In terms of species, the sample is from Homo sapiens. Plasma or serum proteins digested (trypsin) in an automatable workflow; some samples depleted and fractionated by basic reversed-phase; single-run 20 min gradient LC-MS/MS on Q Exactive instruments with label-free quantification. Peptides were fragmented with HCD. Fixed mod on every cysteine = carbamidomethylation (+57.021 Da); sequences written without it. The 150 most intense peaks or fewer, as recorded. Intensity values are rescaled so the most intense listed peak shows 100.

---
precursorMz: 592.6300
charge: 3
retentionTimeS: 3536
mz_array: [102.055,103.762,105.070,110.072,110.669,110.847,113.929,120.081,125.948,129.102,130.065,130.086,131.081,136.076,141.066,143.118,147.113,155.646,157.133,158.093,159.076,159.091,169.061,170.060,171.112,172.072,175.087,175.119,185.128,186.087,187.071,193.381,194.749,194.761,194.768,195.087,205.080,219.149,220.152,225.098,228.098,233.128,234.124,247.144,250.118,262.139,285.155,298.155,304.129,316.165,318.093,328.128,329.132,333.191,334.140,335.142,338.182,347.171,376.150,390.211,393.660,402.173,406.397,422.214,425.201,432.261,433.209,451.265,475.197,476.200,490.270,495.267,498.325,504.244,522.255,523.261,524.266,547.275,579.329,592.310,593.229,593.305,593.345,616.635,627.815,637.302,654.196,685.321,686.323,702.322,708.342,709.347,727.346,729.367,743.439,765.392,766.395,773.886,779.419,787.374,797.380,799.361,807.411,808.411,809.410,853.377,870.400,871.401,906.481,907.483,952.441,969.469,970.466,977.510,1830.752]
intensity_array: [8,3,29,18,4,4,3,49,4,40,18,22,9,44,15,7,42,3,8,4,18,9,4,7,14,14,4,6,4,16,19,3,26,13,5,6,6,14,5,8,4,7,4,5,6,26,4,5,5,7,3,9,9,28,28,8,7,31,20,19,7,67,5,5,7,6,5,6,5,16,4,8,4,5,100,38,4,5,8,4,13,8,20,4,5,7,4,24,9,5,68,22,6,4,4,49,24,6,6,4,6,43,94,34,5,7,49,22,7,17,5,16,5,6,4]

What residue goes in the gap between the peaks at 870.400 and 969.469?
Peak-to-peak difference 99.069; matches valine (V), residue mass 99.068.

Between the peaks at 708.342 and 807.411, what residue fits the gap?
A difference of 99.069 is observed; it matches valine (V), residue mass 99.068.

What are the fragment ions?
147.113 y1
262.139 y2
425.201 y3
522.255 y4
685.321 y5
799.361 y6
870.400 y7
969.469 y8
159.076 b2
637.302 b7
708.342 b8
807.411 b9
906.481 b10
977.510 b11
627.815 b13++
129.102 y1-H2O
130.086 y1-NH3
504.244 y4-H2O
853.377 y7-NH3
952.441 y8-NH3
141.066 b2-H2O
131.081 a2
779.419 a9
143.118 internal-AV-CO
158.093 internal-AN-CO
171.112 internal-AV
186.087 internal-AN
195.087 internal-HG
285.155 internal-VAN
376.150 internal-PYD
422.214 internal-NLHG
110.072 immonium H
136.076 immonium Y
523.261 y4 isotope
524.266 y4 2nd isotope
686.323 y5 isotope
709.347 b8 isotope
808.411 b9 isotope
809.410 b9 2nd isotope
871.401 y7 isotope
970.466 y8 isotope

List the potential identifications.
SANLHGGAVVANYPYDK, probability 0.99